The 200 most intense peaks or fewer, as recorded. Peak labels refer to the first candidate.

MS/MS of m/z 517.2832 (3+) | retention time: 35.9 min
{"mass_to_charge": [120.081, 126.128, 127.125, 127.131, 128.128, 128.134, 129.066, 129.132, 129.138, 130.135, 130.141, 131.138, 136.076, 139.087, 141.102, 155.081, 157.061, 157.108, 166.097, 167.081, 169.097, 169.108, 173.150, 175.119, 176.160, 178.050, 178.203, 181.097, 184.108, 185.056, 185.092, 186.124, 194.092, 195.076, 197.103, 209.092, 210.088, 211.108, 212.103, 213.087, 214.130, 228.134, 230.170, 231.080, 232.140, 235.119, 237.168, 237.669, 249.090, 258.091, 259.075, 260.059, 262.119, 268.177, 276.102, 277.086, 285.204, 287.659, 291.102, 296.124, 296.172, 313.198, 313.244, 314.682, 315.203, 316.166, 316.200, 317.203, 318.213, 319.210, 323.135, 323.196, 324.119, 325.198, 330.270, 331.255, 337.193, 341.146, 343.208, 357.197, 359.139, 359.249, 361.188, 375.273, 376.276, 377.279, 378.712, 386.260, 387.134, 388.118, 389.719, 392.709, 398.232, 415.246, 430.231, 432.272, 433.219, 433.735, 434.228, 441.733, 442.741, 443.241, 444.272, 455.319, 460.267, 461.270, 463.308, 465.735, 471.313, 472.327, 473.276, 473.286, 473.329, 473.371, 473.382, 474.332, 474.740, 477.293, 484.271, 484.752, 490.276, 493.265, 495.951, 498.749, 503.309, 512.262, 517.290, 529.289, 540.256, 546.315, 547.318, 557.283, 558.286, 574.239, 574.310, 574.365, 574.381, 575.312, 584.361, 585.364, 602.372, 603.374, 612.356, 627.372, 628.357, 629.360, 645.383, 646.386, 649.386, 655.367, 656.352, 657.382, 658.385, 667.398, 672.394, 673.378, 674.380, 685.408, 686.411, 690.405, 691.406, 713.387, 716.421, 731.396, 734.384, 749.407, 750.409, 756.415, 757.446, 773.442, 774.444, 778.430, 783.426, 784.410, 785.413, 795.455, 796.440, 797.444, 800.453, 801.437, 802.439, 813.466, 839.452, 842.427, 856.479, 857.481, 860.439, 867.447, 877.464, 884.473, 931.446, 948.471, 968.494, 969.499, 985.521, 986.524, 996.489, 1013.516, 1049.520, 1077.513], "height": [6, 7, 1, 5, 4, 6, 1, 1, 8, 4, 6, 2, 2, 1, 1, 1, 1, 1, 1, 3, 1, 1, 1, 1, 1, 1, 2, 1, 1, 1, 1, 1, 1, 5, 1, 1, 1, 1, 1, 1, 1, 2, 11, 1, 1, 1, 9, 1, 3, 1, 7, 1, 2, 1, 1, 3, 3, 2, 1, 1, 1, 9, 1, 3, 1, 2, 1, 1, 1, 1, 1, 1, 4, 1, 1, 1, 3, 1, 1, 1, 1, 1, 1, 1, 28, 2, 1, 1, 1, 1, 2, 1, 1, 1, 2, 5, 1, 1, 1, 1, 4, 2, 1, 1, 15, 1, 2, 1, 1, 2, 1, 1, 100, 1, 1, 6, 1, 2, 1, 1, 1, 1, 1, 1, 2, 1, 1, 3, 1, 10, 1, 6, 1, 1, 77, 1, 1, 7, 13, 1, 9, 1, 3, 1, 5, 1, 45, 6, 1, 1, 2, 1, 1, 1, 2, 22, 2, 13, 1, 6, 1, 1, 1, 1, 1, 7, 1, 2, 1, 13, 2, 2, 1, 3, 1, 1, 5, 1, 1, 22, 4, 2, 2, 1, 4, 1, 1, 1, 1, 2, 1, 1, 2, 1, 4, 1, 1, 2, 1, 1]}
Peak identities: 120.081 is imm. F; 126.128 is reporter; 127.125 is reporter; 127.131 is reporter; 128.128 is reporter; 128.134 is reporter; 129.132 is reporter; 129.138 is reporter; 130.135 is reporter; 130.141 is reporter; 131.138 is reporter; 197.103 is b2-NH3; 214.130 is b2; 228.134 is internal VQ; 230.170 is tag ion; 237.168 is y2 2+; 237.669 is y2 2+ isotope; 249.090 is internal M(+15.99)E-CO; 259.075 is internal M(+15.99)E-H2O; 262.119 is internal FN; 276.102 is internal QM(+15.99); 277.086 is internal M(+15.99)E; 285.204 is a3; 287.659 is b5 2+; 296.172 is b3-NH3; 313.198 is b3; 337.193 is b6 2+; 359.249 is y1-NH3; 361.188 is internal VFN; 376.276 is y1; 377.279 is y1 isotope; 392.709 is b7-NH3 2+; 430.231 is y5-H2O 2+; 432.272 is a4; 455.319 is y2-H2O; 460.267 is b4; 461.270 is b4 isotope; 465.735 is b8-H2O 2+; 473.329 is y2; 474.332 is y2 isotope; 474.740 is b8 2+; 495.951 is precursor-CH4SO 3+; 546.315 is a5; 547.318 is a5 isotope; 557.283 is b5-NH3; 558.286 is b5-NH3 isotope; 574.310 is b5; 575.312 is b5 isotope; 584.361 is y3-H2O; 585.364 is y3-H2O isotope; 602.372 is y3; 603.374 is y3 isotope; 645.383 is a6; 646.386 is a6 isotope; 655.367 is b6-H2O; 656.352 is b6-NH3; 673.378 is b6; 674.380 is b6 isotope; 685.408 is y4-CH4SO; 686.411 is y4-CH4SO isotope; 731.396 is y4-H2O; 749.407 is y4; 750.409 is y4 isotope; 773.442 is a7; 774.444 is a7 isotope; 783.426 is b7-H2O; 784.410 is b7-NH3; 785.413 is b7-NH3 isotope; 801.437 is b7; 802.439 is b7 isotope; 813.466 is y5-CH4SO; 860.439 is y5-NH3; 877.464 is y5; 884.473 is b8-CH4SO; 931.446 is b8-NH3; 948.471 is b8; 1013.516 is b9-CH4SO; 1049.520 is a9; 1077.513 is b9
First choice: RGVFNVQM(+15.99)EPK(+229.16) (very high, 99%)
Elemental formula: C65[13C]4H113N18[15N]O19S; Mass error: -0.5 ppm; Backbone bonds with an ion: 9 of 10; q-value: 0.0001; Source protein: Eukaryotic translation initiation factor 2 subunit 1 (Eif2s1, Q6ZWX6); Neutral mass: 1548.828 Da; Stretches of unproven order: R1-G2

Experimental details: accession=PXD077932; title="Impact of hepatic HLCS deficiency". Sample organism: Mus musculus. Sample conditions: run type: fraction series; material: liver; genotype: Hlcs floxed; time: 24 h fasted; tmt mix: eGFP-injected control and iCre-injected Hlcs liver knockout; fraction: 18. Proteins were digested with trypsin. Precursors were fragmented using HCD; instrument: Orbitrap Fusion Lumos.